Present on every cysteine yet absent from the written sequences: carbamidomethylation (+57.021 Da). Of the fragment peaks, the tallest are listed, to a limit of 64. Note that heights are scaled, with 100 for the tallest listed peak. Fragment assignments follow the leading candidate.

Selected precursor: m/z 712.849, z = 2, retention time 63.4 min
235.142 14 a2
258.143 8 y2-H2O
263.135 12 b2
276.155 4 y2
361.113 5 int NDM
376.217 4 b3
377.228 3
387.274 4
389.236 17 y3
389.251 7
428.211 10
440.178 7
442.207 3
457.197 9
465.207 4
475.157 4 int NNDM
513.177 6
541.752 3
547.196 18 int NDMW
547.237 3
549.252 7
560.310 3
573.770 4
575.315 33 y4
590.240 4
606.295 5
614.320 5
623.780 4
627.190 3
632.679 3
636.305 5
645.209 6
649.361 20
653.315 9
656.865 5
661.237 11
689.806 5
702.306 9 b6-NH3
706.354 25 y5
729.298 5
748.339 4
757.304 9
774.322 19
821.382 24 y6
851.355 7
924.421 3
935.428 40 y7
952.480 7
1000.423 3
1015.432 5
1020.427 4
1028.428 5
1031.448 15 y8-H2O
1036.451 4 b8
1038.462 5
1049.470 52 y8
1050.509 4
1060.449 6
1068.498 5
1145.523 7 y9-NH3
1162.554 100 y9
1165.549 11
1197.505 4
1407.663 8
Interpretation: YVLNNDMWIEK
Probability correct: 0.99
Next best: none close
PTMs: none; Elemental formula: C65H97N15O19S; Cleavages seen: 8 of 10; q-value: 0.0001; Observed mass: 1423.683 Da; Order not fixed by the main ion series: Y1-V2, E10-K11

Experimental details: Digestion of the proteins employed trypsin. MS used: timsTOF Pro.